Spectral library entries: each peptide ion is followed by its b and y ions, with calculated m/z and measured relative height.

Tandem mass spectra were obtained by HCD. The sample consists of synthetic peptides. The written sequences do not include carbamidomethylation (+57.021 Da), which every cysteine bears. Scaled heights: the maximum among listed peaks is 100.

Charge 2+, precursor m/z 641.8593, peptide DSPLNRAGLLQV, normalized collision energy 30
  1037.574 [100] "b10"
  924.490 [79] "b9"
  246.145 [51] "y2"
  540.830 [49] "y10^2"
  870.516 [29] "y8"
  683.347 [19] "b6"
  1080.652 [19] "y10"
  519.291 [18] "b10^2"
  754.384 [16] "b7"
  203.066 [15] "b2"
  359.229 [15] "y3"
  529.334 [15] "y5"
  983.600 [14] "y9"
  811.406 [13] "b8"
  118.086 [10] "y1"
  462.749 [10] "b9^2"
  1165.632 [9] "b11"

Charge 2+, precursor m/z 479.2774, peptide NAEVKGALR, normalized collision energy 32
  544.357 [100] "y5"
  416.262 [96] "y4"
  643.425 [86] "y6"
  186.087 [77] "b2"
  315.130 [70] "b3"
  772.468 [68] "y7"
  422.256 [46] "y8^2"
  175.119 [27] "y1"
  386.737 [20] "y7^2"
  322.216 [18] "y6^2"
  272.682 [7] "y5^2"
  359.240 [7] "y3"
  414.198 [7] "b4"
  843.505 [6] "y8"
  288.203 [4] "y2"
  300.161 [2] "b6^2"

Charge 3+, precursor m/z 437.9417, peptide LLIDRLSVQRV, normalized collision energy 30
  543.325 [100] "y9^2"
  599.867 [47] "y10^2"
  429.269 [12] "y7^2"
  486.783 [11] "y8^2"
  227.175 [7] "b2"
  402.246 [2] "y3"
  588.346 [2] "y5"
  701.430 [2] "y6"
  501.314 [1] "y4"

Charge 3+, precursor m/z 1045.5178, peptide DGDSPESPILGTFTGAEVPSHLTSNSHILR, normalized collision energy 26
  1224.156 [100] "y23^2"
  1062.545 [62] "y20^2"
  1361.728 [38] "y12"
  1119.087 [33] "y21^2"
  681.368 [31] "y12^2"
  1267.672 [29] "y24^2"
  1380.719 [24] "y26^2"
  688.242 [20] "b7"
  375.115 [18] "b4"
  730.902 [18] "y13^2"
  1011.463 [18] "b10"
  288.083 [13] "b3"
  898.379 [13] "b9"
  1034.035 [9] "y19^2"
  175.119 [7] "y1"
  601.210 [7] "b6"
  927.501 [7] "y8"
  983.511 [7] "y18^2"
  859.453 [4] "y16^2"
  1332.193 [4] "y25^2"

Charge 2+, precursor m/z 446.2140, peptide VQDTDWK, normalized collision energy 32
  333.192 [100] "y2"
  664.294 [74] "y5"
  792.352 [31] "y6"
  228.134 [26] "b2"
  549.267 [25] "y4"
  147.113 [18] "y1"
  448.219 [13] "y3"
  343.161 [5] "b3"
  396.680 [2] "y6^2"
  559.236 [2] "b5"
  275.137 [1] "y4^2"

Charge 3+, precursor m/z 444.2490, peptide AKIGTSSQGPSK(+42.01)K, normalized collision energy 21
  558.325 [100] "y5"
  501.303 [49] "y4"
  279.666 [31] "y5^2"
  251.155 [28] "y4^2"
  200.139 [17] "b2"
  387.211 [15] "y7^2"
  566.304 [15] "y11^2"
  773.415 [14] "y7"
  343.695 [13] "y6^2"
  645.357 [12] "b7"
  415.722 [11] "b9^2"
  830.437 [8] "b9"
  404.250 [7] "y3"
  686.383 [7] "y6"
  313.223 [4] "b3"
  323.182 [4] "b7^2"
  509.762 [4] "y10^2"
  147.113 [3] "y1"
  317.218 [3] "y2"
  471.293 [3] "b5"
  481.251 [3] "y9^2"
  630.351 [3] "y12^2"
  370.245 [2] "b4"
  430.727 [2] "y8^2"

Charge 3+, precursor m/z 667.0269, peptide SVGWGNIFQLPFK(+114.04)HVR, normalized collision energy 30
  897.505 [100] "y6"
  906.986 [91] "y14^2"
  187.108 [81] "b2"
  785.436 [71] "y12^2"
  1010.589 [27] "y7"
  643.362 [26] "y9^2"
  1285.716 [24] "y9"
  449.256 [18] "y6^2"
  878.476 [18] "y13^2"
  1138.648 [17] "y8"
  756.925 [14] "y11^2"
  411.246 [11] "y3"
  175.119 [10] "y1"
  244.129 [9] "b3"
  653.384 [7] "y4"
  699.904 [7] "y10^2"
  505.798 [6] "y7^2"
  274.187 [5] "y2"
  569.828 [5] "y8^2"
  430.208 [4] "b4"
  800.453 [3] "y5"

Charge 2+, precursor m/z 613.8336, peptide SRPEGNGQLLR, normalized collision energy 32
  983.527 [100] "y9"
  492.267 [54] "y9^2"
  244.140 [44] "b2"
  175.119 [40] "y1"
  757.432 [30] "y7"
  470.236 [22] "b4"
  1052.548 [20] "b10"
  939.464 [17] "b9"
  826.380 [16] "b8"
  413.694 [8] "b8^2"
  886.474 [7] "y8"
  586.367 [5] "y5"
  641.300 [4] "b6"
  288.203 [3] "y2"
  570.318 [3] "y10^2"
  349.664 [2] "b7^2"
  401.287 [2] "y3"
  526.778 [2] "b10^2"
  527.257 [2] "b5"
  698.322 [2] "b7"
  700.410 [2] "y6"
  529.346 [1] "y4"